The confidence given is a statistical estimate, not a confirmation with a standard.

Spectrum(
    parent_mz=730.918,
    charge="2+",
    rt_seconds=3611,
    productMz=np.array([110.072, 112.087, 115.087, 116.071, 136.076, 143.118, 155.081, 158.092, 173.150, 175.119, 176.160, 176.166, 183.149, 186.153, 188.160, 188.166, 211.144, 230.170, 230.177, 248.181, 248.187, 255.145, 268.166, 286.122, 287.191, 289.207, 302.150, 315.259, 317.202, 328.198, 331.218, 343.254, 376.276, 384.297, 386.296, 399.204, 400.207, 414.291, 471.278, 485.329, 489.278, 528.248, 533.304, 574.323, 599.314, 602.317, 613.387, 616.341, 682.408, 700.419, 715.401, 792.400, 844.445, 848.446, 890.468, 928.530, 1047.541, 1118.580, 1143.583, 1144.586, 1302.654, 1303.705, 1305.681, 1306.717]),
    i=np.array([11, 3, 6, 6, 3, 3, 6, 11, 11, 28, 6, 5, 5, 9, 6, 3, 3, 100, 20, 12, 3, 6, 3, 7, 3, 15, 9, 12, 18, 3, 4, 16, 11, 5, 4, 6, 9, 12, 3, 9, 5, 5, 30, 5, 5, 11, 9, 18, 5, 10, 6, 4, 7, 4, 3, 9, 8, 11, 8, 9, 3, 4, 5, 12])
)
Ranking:
* (tmt)-LAAQSLDTSGLR (99%)
Theoretical neutral mass: 1459.8197 Da | Cleavages seen: 7 of 11 | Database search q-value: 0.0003 | From protein: Major centromere autoantigen B (CENPB, P07199) | Protein's organism: Homo sapiens | Precursor neutral mass: 1459.821 Da
Matched peaks:
y1: 175.119
y5: 533.304
y8: 848.446
y10: 1047.541
y11: 1118.580
b1: 343.254
b2: 414.291
b3: 485.329
b4: 613.387
b5: 700.419
b7: 928.530
y1-NH3: 158.092
y3-NH3: 328.198
b5-H2O: 682.408
a1: 315.259
a2: 386.296
imm R-NH3: 112.087
cleaved tag: 230.170

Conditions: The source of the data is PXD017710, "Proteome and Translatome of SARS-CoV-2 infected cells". The material is from Homo sapiens. Sample conditions: run type: fraction series; material: cells; fraction: 5. Proteins were proteolysed with trypsin. MS/MS on Q Exactive HF, fragmentation by HCD.